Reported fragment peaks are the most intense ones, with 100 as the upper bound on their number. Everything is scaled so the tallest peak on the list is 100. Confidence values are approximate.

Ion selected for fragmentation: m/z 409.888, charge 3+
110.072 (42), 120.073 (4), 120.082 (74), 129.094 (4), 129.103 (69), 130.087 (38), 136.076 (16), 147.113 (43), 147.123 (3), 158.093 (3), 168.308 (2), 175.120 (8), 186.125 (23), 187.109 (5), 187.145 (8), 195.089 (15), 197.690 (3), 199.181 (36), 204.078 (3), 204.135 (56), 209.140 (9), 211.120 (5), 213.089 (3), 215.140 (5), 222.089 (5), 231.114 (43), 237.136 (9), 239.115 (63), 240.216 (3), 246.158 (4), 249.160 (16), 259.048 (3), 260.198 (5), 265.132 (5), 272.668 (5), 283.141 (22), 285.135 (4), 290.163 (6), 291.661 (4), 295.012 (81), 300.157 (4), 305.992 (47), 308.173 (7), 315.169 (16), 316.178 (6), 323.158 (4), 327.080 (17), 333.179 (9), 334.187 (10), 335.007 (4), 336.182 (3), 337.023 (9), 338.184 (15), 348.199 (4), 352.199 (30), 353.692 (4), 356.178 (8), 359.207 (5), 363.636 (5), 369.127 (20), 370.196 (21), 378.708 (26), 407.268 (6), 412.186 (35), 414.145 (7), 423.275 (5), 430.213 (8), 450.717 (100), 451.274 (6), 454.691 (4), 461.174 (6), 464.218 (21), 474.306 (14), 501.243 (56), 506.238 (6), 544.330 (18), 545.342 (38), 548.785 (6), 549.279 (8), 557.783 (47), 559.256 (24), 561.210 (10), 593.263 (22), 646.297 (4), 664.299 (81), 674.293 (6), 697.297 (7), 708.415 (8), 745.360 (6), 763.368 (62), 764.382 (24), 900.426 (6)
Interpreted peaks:
147.113,y(1)
204.135,y(2)
333.179,y(3)
464.218,y(4)
593.263,y(5)
664.299,y(6)
763.368,y(7)
900.426,y(8)
450.717,y(8)++
501.243,y(9)++
557.783,y(10)++
129.103,y(1)-H2O
130.087,y(1)-NH3
186.125,y(2)-H2O
187.109,y(2)-NH3
315.169,y(3)-H2O
745.360,y(7)-H2O
199.181,a(2)
300.157,internal VAE
308.173,internal HVA
334.187,internal LTH-H2O
338.184,internal THV
352.199,internal LTH
461.174,internal AEMQ[Deamidated]
110.072,immonium H
First choice: ILTHVAEMQ[Deamidated]GK - 99%
PTMs: deamidation on Q9
Species: Homo sapiens

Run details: Organism(s): Homo sapiens. Cleavage enzyme: trypsin. The method of fragmentation was HCD.